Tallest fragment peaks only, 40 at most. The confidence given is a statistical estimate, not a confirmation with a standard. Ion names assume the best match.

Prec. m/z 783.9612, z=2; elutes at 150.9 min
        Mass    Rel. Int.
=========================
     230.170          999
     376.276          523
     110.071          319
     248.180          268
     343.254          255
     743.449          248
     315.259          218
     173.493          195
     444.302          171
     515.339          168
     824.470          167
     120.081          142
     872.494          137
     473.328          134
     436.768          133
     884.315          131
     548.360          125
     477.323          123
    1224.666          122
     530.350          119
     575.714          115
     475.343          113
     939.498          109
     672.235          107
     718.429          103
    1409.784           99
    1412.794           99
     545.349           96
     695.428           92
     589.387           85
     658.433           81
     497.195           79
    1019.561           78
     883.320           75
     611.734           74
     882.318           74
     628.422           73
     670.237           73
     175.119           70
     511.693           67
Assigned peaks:
376.276 → y(1) +K[TMT6plex]
477.323 → y(2) +T
548.360 → y(3) +A
695.428 → y(4) +F
824.470 → y(5) +E
939.498 → y(6) +D
1224.666 → y(9) +TAL
343.254 → b(1) +[TMT6plex]-I
444.302 → b(2) +T
515.339 → b(3) +A
628.422 → b(4) +L
743.449 → b(5) +D
872.494 → b(6) +E
1019.561 → b(7) +F
530.350 → y(3)-18
315.259 → a(1)
120.081 → Imm-F
230.170 → cleaved tag
Possible sequences:
  [TMT6plex]-ITALDEFATK[TMT6plex]: 99%
Modifications: a TMT 6/10/11-plex tag on the N-terminus and a TMT 6/10/11-plex tag on K10 | Chemical formula: C66[13C]8H121N13[15N]2O21 | Calculated monoisotopic mass: 1565.9071 Da | Precursor mass error: +0.5 ppm | Explained intensity: 60% | Backbone bonds with an ion: 9 of 9 | From protein: Spectrin alpha chain, non-erythrocytic 1 (SPTAN1, A0A0B8RZ36) | Order not shown by the fragments: none

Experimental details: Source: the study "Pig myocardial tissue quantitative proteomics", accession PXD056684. The sample derives from Sus scrofa domesticus. Myocardial proteins were digested with trypsin on 30K filters and labelled with TMT10plex. Peptides were separated on a 50 cm C18 nano-column with a 300 min gradient and analysed on an Orbitrap Fusion by DDA with HCD fragmentation. Sample details: strain: Large White; material: myocardial tissue. Protease for the digest: trypsin. Spectra were acquired by HCD fragmentation; the instrument was Orbitrap Fusion.